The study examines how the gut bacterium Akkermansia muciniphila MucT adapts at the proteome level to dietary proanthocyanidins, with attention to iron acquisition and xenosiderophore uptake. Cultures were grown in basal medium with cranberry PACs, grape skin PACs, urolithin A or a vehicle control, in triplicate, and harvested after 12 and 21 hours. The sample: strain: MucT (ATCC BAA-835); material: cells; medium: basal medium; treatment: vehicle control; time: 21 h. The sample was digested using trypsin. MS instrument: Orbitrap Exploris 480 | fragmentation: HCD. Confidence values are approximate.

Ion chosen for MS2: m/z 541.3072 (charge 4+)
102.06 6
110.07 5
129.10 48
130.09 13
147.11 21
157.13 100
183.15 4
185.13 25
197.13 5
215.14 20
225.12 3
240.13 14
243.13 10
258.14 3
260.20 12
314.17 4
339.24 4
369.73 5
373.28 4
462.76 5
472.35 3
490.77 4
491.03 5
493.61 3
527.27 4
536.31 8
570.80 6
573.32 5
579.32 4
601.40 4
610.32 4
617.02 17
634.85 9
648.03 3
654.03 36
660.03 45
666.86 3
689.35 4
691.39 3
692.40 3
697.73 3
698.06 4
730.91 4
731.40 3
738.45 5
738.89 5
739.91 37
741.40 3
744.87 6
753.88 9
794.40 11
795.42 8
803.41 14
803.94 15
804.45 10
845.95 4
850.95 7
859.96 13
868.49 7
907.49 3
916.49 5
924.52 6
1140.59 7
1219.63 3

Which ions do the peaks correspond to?
147.11 → y1 +K
260.20 → y2 +I
373.28 → y3 +I
472.35 → y4 +V
601.40 → y5 +E
738.45 → y6 +H
369.73 → y6++
924.52 → y8 +GE
462.76 → y8++
1140.59 → y10 +SE
570.80 → y10++
634.85 → y11++ +K
691.39 → y12++ +I
739.91 → y13++ +P
493.61 → y13+++
536.31 → y14+++ +K
868.49 → y15++ +E
579.32 → y15+++
617.02 → y16+++ +L
660.03 → y17+++ +E
697.73 → y18+++ +I
185.13 → b2 +AI
314.17 → b3 +E
129.10 → y1-H2O
130.09 → y1-NH3
907.49 → y8-NH3
730.91 → y13-H2O++
731.40 → y13-NH3++
157.13 → a2
215.14 → internal-IE-CO
225.12 → internal-IE-H2O
240.13 → internal-EK-H2O
243.13 → internal-IE
258.14 → internal-EK
339.24 → internal-KPI
102.06 → imm. E
110.07 → imm. H
698.06 → y18+++ iso1

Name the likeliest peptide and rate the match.
AIELEKPIKSEGEHEVIIK
Reliability: very high, 99%

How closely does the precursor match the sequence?
Calc. m/z 541.3071, error +0.1 ppm.